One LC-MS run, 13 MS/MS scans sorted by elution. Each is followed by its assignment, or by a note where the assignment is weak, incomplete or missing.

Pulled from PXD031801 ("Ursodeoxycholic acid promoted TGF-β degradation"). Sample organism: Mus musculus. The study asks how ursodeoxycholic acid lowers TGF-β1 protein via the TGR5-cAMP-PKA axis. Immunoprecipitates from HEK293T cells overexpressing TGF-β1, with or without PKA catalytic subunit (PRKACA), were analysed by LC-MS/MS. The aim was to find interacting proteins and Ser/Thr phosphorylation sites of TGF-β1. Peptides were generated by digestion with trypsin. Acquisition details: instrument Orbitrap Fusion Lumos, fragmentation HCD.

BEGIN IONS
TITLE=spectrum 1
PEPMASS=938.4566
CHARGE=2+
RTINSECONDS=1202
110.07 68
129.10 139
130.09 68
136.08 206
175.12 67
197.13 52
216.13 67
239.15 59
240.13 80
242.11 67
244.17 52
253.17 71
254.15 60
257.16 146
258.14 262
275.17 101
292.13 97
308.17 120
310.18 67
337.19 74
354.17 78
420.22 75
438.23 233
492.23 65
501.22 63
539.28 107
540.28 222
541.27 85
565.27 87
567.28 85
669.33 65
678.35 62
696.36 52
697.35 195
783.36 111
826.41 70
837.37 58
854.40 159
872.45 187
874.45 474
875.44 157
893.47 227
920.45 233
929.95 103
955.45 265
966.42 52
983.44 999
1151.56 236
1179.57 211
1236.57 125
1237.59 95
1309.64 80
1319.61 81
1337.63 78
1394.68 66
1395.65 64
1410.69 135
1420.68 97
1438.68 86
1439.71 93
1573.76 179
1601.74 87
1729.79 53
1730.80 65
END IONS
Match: unidentified

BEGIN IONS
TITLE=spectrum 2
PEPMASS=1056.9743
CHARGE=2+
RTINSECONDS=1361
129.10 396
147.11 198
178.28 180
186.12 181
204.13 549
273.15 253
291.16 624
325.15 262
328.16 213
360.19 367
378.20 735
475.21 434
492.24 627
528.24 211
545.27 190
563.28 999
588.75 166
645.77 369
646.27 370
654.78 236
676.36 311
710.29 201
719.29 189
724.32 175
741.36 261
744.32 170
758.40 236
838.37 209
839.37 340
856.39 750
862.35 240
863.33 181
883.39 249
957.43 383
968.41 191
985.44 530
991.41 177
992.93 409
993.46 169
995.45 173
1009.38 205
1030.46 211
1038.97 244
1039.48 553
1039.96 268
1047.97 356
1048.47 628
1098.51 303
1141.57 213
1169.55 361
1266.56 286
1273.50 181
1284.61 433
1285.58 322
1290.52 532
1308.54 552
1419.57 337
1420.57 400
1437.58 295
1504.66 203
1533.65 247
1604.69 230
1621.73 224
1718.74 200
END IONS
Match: QAQQERDELADEIANSSGK with an aluminium ion in place of three protons (+23.958 Da); the site is not settled
Chance of being right: 90%
Peak assignments: y1-18 at 129.10; y1 at 147.11; y2-18 at 186.12; y2 at 204.13; y3-18 at 273.15; y3 at 291.16; b3 at 328.16; y4-18 at 360.19; y4 at 378.20; y5-17 at 475.21; y5 at 492.24; y6-18 at 545.27; y6 at 563.28; b11-18(2+) at 645.77; b11-17(2+) at 646.27; b11(2+) at 654.78; y7 at 676.36; b12-18(2+) at 710.29; b12(2+) at 719.29; b6 at 741.36; b7-18 at 838.37; b7-17 at 839.37; b7 at 856.39; y17(2+) at 957.43; b8-17 at 968.41; b8 at 985.44; y18(2+) at 992.93; precursor-18(2+) at 1047.97; precursor-17(2+) at 1048.47; b9 at 1098.51; b10 at 1169.55; b11-18 at 1290.52; b11 at 1308.54; b12-18 at 1419.57; b12-17 at 1420.57; b12 at 1437.58; b13-17 at 1533.65; b14-17 at 1604.69; b14 at 1621.73; b15-17 at 1718.74

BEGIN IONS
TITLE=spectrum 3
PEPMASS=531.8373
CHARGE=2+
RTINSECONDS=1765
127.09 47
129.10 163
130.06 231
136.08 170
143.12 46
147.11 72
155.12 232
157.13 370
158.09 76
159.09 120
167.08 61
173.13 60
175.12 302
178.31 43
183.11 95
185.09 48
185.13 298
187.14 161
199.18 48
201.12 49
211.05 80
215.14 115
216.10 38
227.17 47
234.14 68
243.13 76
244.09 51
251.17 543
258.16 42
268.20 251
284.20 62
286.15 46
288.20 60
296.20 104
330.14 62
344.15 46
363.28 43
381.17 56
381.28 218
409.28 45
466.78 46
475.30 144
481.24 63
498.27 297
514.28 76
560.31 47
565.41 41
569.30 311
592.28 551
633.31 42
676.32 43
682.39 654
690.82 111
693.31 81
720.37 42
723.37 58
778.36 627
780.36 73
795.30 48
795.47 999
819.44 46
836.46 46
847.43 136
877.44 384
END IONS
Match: [+26.0157]-IKIIAPPER
Chance of being right: 80%
Peak assignments: y1-17 at 158.09; y1 at 175.12; b2-17 at 251.17; b2 at 268.20; y2-18 at 286.15; b3-18 at 363.28; b3 at 381.28; y4-17 at 481.24; y4 at 498.27; b5 at 565.41; y5 at 569.30; y6 at 682.39; y7 at 795.47

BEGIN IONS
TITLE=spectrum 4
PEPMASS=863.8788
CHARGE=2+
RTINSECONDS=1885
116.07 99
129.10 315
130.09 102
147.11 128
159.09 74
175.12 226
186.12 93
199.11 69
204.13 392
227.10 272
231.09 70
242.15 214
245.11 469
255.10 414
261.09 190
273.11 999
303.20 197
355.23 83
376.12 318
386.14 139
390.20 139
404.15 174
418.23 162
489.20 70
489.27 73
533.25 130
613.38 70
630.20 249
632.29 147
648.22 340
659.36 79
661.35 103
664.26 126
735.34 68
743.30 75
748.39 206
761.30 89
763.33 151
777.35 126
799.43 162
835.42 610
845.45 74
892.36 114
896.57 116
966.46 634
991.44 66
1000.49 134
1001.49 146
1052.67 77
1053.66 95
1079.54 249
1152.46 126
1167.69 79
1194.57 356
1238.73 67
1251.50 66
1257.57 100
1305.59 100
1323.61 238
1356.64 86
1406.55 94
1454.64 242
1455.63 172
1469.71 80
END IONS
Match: [+42.0106]-TEMEDLMSSKDDVGK
Chance of being right: 80%
Peak assignments: a1 at 116.07; y1-18 at 129.10; y1-17 at 130.09; y1 at 147.11; y2-18 at 186.12; y2 at 204.13; a2 at 245.11; b2-18 at 255.10; internal EM at 261.09; b2 at 273.11; y3 at 303.20; internal MED at 376.12; b3-18 at 386.14; b3 at 404.15; y4 at 418.23; y5 at 533.25; b5-18 at 630.20; b5 at 648.22; y6 at 661.35; b6-18 at 743.30; y7 at 748.39; b6 at 761.30; y8 at 835.42; y9 at 966.46; y10 at 1079.54; y11 at 1194.57; y12-18 at 1305.59; y12 at 1323.61; b12-18 at 1406.55; y13 at 1454.64

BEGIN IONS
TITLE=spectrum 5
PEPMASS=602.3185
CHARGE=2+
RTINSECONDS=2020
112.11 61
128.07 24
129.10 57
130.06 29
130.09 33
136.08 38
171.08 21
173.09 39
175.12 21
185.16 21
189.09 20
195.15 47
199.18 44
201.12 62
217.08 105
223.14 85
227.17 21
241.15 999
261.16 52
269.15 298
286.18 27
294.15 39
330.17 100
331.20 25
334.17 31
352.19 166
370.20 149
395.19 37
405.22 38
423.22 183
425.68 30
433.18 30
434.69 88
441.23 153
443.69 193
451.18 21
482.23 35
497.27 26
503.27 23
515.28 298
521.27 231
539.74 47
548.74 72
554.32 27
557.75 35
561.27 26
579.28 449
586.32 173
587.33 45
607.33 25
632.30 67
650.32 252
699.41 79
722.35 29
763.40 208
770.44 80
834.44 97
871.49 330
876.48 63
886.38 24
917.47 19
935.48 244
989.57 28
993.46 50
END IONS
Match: [+26.0157]-EITALAPSTM[+15.9949]K
Chance of being right: 90%
Mods: an acetaldehyde adduct on the N-terminus and oxidation on M10; Precursor mass error: +0.6 ppm; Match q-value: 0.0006
Peak assignments: a1 at 128.07; y1-18 at 129.10; y1-17 at 130.09; internal ST-18 at 171.08; internal TA at 173.09; internal ST at 189.09; a2 at 241.15; b2 at 269.15; internal ITA at 286.18; y2 at 294.15; y3-64 at 331.20; b3-18 at 352.19; b3 at 370.20; b4-18 at 423.22; internal PSTM[+15.9949] at 433.18; b4 at 441.23; y4 at 482.23; y5-64 at 515.28; b5 at 554.32; y5-18 at 561.27; y5 at 579.28; y6-64 at 586.32; y6-18 at 632.30; y6 at 650.32; y7-64 at 699.41; y7 at 763.40; y8-64 at 770.44; y8 at 834.44; y9-64 at 871.49; y9-18 at 917.47; y9 at 935.48

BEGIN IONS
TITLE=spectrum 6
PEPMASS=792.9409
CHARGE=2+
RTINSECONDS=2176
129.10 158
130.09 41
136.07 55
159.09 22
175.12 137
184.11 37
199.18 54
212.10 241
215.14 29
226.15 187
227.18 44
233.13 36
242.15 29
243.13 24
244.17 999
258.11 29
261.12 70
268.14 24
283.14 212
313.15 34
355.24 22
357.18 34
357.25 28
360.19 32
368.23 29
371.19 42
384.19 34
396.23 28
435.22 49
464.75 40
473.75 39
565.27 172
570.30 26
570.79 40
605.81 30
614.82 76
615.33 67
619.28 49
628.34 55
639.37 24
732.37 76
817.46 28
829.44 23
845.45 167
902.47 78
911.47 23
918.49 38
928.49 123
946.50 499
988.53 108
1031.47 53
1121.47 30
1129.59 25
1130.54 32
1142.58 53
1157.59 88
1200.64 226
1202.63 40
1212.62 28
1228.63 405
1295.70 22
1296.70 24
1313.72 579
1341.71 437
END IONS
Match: [+42.0106]-QRYEILTPNAIPK
Chance of being right: 80%
Peak assignments: y1-18 at 129.10; y1-17 at 130.09; imm. Y at 136.07; internal PN-28 at 184.11; internal IL-28 at 199.18; internal PN at 212.10; internal LT at 215.14; y2-18 at 226.15; internal IL at 227.18; internal EI at 243.13; y2 at 244.17; internal PNA at 283.14; internal TPN at 313.15; y3 at 357.25; internal PNAI at 396.23; b7-18(2+) at 464.75; b7(2+) at 473.75; b9-18(2+) at 570.30; b9-17(2+) at 570.79; b10-18(2+) at 605.81; b10(2+) at 614.82; b4 at 619.28; b5 at 732.37; a6 at 817.46; b6 at 845.45; b7-18 at 928.49; b7 at 946.50; b9 at 1157.59; a10 at 1200.64; b10 at 1228.63; a11 at 1313.72; b11 at 1341.71

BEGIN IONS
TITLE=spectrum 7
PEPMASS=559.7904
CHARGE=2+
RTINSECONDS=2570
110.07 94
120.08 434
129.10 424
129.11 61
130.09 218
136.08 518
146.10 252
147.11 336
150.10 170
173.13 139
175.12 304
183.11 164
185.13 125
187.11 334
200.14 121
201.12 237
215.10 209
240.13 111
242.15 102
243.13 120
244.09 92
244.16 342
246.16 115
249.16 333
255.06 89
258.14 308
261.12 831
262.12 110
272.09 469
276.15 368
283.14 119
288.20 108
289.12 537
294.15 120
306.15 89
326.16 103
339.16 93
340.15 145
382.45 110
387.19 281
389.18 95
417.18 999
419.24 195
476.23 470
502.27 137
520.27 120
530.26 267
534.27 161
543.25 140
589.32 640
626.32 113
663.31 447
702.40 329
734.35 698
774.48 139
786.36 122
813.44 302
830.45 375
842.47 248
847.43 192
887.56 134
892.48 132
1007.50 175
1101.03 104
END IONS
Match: [+26.0157]-FDQLLAEEK
Chance of being right: 85%
Mods: an acetaldehyde adduct on the N-terminus; Precursor mass error: +0.6 ppm; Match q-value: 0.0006
Peak assignments: imm. F at 120.08; y1-18 at 129.10; y1-17 at 130.09; a1 at 146.10; y1 at 147.11; internal LA at 185.13; internal QL at 242.15; internal DQ at 244.09; y2-18 at 258.14; a2 at 261.12; y2 at 276.15; b2 at 289.12; y3-18 at 387.19; a3 at 389.18; b3 at 417.18; y4 at 476.23; b4 at 530.26; y5 at 589.32; b5-17 at 626.32; y6 at 702.40; y7-17 at 813.44; y7 at 830.45

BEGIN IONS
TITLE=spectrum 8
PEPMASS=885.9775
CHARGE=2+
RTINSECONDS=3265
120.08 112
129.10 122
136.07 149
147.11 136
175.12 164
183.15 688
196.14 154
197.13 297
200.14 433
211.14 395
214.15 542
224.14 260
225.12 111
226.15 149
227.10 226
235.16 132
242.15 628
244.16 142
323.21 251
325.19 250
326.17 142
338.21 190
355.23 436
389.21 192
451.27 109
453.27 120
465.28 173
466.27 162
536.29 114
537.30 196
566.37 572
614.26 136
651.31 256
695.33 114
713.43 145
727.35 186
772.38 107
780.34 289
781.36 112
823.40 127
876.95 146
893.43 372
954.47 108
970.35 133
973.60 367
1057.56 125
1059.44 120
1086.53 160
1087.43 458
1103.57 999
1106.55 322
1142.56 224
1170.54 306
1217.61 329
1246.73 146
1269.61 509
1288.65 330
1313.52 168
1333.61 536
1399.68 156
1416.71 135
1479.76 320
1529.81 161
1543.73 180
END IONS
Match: QLLQANPILES[+27.9949]FGNAK
Chance of being right: 90%
Mods: formylation on S11; Precursor mass error: +5.2 ppm; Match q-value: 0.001
Peak assignments: imm. F at 120.08; y1-18 at 129.10; y1 at 147.11; internal PI-28 at 183.15; y2-18 at 200.14; internal PI at 211.14; a2 at 214.15; b2-18 at 224.14; b2-17 at 225.12; b2 at 242.15; internal NPI at 325.19; b3-17 at 338.21; b3 at 355.23; y4 at 389.21; internal PILE at 453.27; b4-18 at 465.28; b4-17 at 466.27; y5 at 536.29; b5-17 at 537.30; y6 at 651.31; y7 at 780.34; precursor-18(2+) at 876.95; y8 at 893.43; b9-18 at 973.60; y10-17 at 1086.53; y10 at 1103.57; y11 at 1217.61; y12 at 1288.65; y13-17 at 1399.68; y13 at 1416.71; y14 at 1529.81

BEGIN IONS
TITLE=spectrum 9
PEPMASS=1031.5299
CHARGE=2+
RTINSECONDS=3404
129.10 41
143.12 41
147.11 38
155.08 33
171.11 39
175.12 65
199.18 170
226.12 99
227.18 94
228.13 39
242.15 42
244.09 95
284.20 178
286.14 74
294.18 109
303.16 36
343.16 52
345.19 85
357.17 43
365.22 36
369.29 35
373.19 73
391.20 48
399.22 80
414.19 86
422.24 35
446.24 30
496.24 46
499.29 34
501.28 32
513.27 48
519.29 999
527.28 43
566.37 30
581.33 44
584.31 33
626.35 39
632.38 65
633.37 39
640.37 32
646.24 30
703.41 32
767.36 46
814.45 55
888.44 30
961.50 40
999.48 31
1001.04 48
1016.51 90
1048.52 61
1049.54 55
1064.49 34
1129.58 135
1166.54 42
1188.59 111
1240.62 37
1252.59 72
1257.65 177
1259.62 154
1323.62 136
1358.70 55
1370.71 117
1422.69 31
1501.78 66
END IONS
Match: IIGLDQVAGM[+15.9949]SET[+27.9949]ALPGAFK
Chance of being right: 85%
Mods: oxidation on M10 and formylation on T13; Precursor mass error: +0.0 ppm; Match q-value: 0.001
Peak assignments: y1-18 at 129.10; internal IG-28 at 143.12; y1 at 147.11; internal PG at 155.08; internal IG at 171.11; a2 at 199.18; internal PGA at 226.12; b2 at 227.18; internal QV at 228.13; internal DQ at 244.09; b3 at 284.20; internal GLD at 286.14; y2 at 294.18; internal DQV at 343.16; internal LDQ at 357.17; y3 at 365.22; internal PGAF at 373.19; internal IGLD at 399.22; y4 at 422.24; y5 at 519.29; y6 at 632.38; b6 at 640.37; y7 at 703.41; y15-17(2+) at 767.36; y8-18 at 814.45; y9 at 961.50; y10 at 1048.52; y12-64 at 1188.59; y12 at 1252.59; y13-64 at 1259.62; y13 at 1323.62; y14-64 at 1358.70; y14 at 1422.69

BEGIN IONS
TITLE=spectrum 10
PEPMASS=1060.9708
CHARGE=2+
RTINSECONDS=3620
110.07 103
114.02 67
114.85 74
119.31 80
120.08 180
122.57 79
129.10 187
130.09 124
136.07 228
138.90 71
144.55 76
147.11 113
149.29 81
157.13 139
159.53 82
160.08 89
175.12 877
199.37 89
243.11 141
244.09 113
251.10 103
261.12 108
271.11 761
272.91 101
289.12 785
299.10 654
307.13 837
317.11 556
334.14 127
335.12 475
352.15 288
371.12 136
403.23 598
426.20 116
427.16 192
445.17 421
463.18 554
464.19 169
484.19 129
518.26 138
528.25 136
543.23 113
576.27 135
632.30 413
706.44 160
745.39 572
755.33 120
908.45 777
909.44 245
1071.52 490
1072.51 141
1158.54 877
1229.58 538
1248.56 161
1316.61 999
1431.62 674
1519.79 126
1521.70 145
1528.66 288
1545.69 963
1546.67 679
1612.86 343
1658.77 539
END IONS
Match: [+42.0106]-EYQLNDSASYYLNDLDR
Chance of being right: 80%
Peak assignments: imm. Y at 136.07; y1 at 175.12; a2 at 307.13; b2-18 at 317.11; b2 at 335.12; y3 at 403.23; b3-18 at 445.17; b3 at 463.18; y4 at 518.26; b4 at 576.27; y5 at 632.30; y6 at 745.39; y7 at 908.45; y8 at 1071.52; y9 at 1158.54; y10 at 1229.58; y11 at 1316.61; y12 at 1431.62; y13-17 at 1528.66; y13 at 1545.69; y14 at 1658.77

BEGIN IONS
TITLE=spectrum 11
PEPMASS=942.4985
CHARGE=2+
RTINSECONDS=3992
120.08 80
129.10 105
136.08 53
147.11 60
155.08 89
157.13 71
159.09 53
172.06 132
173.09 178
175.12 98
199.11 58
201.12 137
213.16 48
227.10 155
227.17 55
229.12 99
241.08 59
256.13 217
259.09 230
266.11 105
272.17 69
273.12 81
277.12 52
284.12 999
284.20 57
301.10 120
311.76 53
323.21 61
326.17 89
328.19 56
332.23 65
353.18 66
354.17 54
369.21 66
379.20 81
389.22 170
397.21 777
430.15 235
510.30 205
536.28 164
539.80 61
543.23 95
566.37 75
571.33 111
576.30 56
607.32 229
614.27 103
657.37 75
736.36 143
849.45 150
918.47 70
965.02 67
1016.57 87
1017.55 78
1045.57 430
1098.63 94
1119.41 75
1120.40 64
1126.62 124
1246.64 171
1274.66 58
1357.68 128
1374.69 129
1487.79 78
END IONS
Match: [+26.0157]-EQLLQSNPVLEAFGNAK
Chance of being right: 90%
Mods: an acetaldehyde adduct on the N-terminus; Precursor mass error: +1.9 ppm; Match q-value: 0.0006
Peak assignments: imm. F at 120.08; y1-18 at 129.10; y2-17 at 201.12; internal VL at 213.16; internal LL at 227.17; a2 at 256.13; b2-18 at 266.11; b2 at 284.12; a3 at 369.21; b3-18 at 379.20; y4 at 389.22; b3 at 397.21; b4 at 510.30; y5 at 536.28; y6 at 607.32; internal PVLEAF at 657.37; y7 at 736.36; y8 at 849.45; b8-18 at 918.47; b9-18 at 1017.55; y10 at 1045.57; y12 at 1246.64; y13-17 at 1357.68; y13 at 1374.69; y14 at 1487.79

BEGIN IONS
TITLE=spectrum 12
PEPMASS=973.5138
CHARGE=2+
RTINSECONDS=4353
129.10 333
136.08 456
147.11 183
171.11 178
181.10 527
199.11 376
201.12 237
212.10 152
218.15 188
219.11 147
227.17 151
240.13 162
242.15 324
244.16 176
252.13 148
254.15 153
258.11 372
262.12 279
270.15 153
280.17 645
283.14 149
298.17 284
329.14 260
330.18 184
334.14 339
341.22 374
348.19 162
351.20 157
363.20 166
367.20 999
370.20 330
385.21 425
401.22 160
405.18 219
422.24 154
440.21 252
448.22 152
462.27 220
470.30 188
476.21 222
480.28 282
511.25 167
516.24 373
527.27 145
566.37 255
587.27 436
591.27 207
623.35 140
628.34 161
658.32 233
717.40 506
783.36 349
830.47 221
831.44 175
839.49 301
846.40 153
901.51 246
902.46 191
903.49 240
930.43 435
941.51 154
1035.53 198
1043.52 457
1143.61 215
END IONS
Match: [+42.0106]-VLDFEHFLPM[+15.9949]LQTVAK
Chance of being right: 40%
Peak assignments: y1-18 at 129.10; y1 at 147.11; y2-17 at 201.12; y2 at 218.15; a2 at 227.17; b3 at 370.20; b6 at 783.36; y8-64 at 839.49; y8 at 903.49; b7 at 930.43; precursor-64(2+) at 941.51; b8 at 1043.52

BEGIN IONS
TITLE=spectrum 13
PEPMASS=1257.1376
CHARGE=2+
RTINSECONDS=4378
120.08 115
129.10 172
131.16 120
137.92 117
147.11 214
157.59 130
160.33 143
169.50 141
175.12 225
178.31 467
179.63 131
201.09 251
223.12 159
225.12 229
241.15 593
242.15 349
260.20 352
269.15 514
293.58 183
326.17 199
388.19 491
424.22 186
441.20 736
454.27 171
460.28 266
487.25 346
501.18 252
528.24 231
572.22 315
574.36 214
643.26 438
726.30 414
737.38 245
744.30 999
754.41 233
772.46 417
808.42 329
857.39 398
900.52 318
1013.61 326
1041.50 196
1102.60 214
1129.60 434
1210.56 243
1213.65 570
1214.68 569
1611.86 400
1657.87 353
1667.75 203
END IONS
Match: [+26.0157]-LEGDSTDLSDQIAELQAQIAELK
Chance of being right: 90%
Mods: an acetaldehyde adduct on the N-terminus; Precursor mass error: +2.5 ppm; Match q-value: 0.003
Peak assignments: y1-18 at 129.10; y1 at 147.11; a2 at 241.15; y2 at 260.20; b2 at 269.15; b3 at 326.17; b4 at 441.20; y4 at 460.28; b7-18 at 726.30; b7 at 744.30; y7 at 772.46; b8 at 857.39; y8 at 900.52; y9 at 1013.61